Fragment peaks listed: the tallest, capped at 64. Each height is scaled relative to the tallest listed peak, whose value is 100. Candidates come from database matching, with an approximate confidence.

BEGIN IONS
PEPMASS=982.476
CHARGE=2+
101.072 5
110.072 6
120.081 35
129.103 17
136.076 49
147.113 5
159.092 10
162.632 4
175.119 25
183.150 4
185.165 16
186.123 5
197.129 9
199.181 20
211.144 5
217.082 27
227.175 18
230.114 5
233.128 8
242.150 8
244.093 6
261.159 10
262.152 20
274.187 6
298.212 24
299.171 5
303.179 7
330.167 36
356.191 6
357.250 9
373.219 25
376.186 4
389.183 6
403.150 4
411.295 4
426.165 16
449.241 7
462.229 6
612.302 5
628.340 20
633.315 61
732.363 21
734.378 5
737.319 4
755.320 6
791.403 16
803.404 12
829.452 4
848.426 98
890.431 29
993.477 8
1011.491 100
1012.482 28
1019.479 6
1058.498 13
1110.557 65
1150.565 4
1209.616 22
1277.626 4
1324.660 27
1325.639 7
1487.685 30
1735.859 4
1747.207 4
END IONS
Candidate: TDIFYDVVYGGTPYPTR
Confidence: high
PTMs: none
Elemental formula: C92H130N20O28
Bond coverage: 11 of 16
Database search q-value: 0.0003
Precursor neutral mass: 1962.937 Da
Order not shown by the fragments: T1-D2, F4-Y5, T12-Y14, P15-T16
Assigned peaks: 175.119: y1, 373.219: y3, 734.378: y6, 791.403: y7, 848.426: y8, 1011.491: y9, 1110.557: y10, 1209.616: y11, 1324.660: y12, 217.082: b2, 330.167: b3, 755.320: b6, 356.191: y3-NH3, 993.477: y9-H2O, 737.319: b6-H2O, 261.159: internal-IF, 376.186: internal-DIF, 426.165: internal-FYD, 120.081: F immonium, 136.076: Y immonium

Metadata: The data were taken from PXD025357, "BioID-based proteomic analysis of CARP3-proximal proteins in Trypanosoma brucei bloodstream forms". Sample: Trypanosoma brucei. The digesting enzyme was trypsin. Data were collected on Q Exactive. Processing: isotope clusters collapsed and converted to charge 1; other peaks left as measured.